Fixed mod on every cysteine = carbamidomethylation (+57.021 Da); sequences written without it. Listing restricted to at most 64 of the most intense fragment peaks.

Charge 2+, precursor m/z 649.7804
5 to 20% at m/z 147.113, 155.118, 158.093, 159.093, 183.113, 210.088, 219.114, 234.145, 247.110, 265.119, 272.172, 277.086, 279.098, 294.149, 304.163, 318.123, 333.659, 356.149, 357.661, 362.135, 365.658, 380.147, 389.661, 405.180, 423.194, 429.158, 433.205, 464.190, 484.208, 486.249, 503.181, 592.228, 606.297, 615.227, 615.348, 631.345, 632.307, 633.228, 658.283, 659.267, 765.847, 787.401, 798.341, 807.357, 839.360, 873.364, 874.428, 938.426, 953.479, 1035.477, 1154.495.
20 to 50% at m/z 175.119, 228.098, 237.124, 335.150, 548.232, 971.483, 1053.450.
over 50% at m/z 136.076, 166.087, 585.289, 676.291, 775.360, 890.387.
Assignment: GSTYDVQDEER - secure
Chemical formula: C52H79N15O24
Bond coverage: 9 of 10
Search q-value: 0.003
Protein match: Phenoloxidase-activating factor 2 (A0A8R2HRU0)
Protein's organism: Bombyx mori
Cleavage: one end was not made by the enzyme
Ions assigned: 890.387 y7; 775.360 y6; 676.291 y5; 136.076 imm Y; 175.119 y1; 1053.450 y8; 228.098 b3-H2O; 237.124 int(TY-CO); 548.232 y4; 433.205 y3; 247.110 int(TY-H2O); 380.147 int(TYD); 304.163 y2; 158.093 y1-NH3; 362.135 int(TYD-H2O); 659.267 y5-NH3; 279.098 int(YD); 658.283 y5-H2O; 1154.495 y9; 873.364 y7-NH3; 265.119 int(TY)

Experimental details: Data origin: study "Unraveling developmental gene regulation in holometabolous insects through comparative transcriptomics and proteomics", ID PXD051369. Species of origin: Bombyx mori. Sample conditions: material: whole animal; time: pupa, day 3 post-pupation; stage: pupa. For digestion, trypsin was used. The instrument was Orbitrap Exploris 480, and the fragmentation method was HCD.